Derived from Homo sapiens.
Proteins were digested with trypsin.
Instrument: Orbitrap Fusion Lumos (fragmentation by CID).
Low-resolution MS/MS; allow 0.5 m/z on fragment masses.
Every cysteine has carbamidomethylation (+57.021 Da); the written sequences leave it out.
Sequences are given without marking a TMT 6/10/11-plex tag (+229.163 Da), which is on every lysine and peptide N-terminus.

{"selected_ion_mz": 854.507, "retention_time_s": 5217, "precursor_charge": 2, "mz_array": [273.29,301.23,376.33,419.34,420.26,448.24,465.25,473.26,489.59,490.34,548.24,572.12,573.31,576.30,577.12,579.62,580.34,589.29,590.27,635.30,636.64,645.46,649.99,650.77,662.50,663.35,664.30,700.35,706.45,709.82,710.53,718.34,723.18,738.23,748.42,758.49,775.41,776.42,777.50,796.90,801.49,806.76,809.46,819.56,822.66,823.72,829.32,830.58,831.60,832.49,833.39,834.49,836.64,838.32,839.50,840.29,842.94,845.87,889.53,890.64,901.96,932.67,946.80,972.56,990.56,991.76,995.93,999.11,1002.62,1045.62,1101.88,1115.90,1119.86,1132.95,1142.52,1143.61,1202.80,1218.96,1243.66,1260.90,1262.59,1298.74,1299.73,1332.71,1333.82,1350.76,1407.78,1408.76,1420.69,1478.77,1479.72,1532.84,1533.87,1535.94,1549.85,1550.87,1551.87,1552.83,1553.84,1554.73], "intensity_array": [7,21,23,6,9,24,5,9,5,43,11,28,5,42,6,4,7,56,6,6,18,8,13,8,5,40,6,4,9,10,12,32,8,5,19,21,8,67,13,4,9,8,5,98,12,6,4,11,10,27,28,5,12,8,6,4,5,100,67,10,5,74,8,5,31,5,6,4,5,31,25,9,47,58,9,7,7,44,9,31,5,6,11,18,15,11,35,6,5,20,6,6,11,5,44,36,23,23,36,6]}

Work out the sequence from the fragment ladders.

Precursor at m/z 854.507 and 2+, hence neutral mass 1706.999 Da.

Beginning at water plus a proton (19.018), read the y ions from the C-terminus:
y1 376.33: +357.31 = K(+229.16)
y2 490.34: +114.01 = N
y3 589.29: +98.95 = V
y4 718.34: +129.05 = E
y5 819.56: +101.22 = T
y6 932.67: +113.11 = L/I
y7 1045.62: +112.95 = L/I
y9 1260.90: +215.28 = maybe N + T, or Q + S; order not shown
y10 1407.78: +146.88 = F
Subtract the last y ion from the whole peptide (MH+): 300.23 = A with the terminal +229.16

b-ion series, N-terminus onward, starting at 1.007 (a proton):
b1 301.23: +300.22 = A with the terminal +229.16
b2 448.24: +147.01 = F
b3 576.30: +128.06 = Q
b4 663.35: +87.05 = S
b5 776.42: +113.07 = L/I
b6 889.53: +113.11 = L/I
b7 990.56: +101.03 = T
b ion 1332.71: +342.15 = maybe R + W; order not shown
From the last b ion up to MH+ less water: 357.29 = K(+229.16)

The peptide assignment is AFQSLLTEVNK, for which the calculated mass is 1706.997 Da. The ladders do not distinguish L from I.

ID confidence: very high
Marked peaks: 273.29 -> a1, 301.23 -> b1, 376.33 -> y1, 420.26 -> a2, 448.24 -> b2, 473.26 -> y2-17, 490.34 -> y2, 548.24 -> a3, 576.30 -> b3, 577.12 -> b3+i, 589.29 -> y3, 590.27 -> y3+i, 635.30 -> a4, 645.46 -> b4-18, 663.35 -> b4, 664.30 -> b4+i, 700.35 -> y4-18, 718.34 -> y4, 748.42 -> a5, 758.49 -> b5-18, 776.42 -> b5, 777.50 -> b5+i, 801.49 -> y5-18, 819.56 -> y5, 845.87 -> prec-18^2, 889.53 -> b6, 890.64 -> b6+i, 932.67 -> y6, 972.56 -> b7-18, 990.56 -> b7, 991.76 -> b7+i, 1045.62 -> y7, 1243.66 -> y9-17, 1260.90 -> y9, 1332.71 -> b10, 1333.82 -> b10+i, 1407.78 -> y10, 1408.76 -> y10+i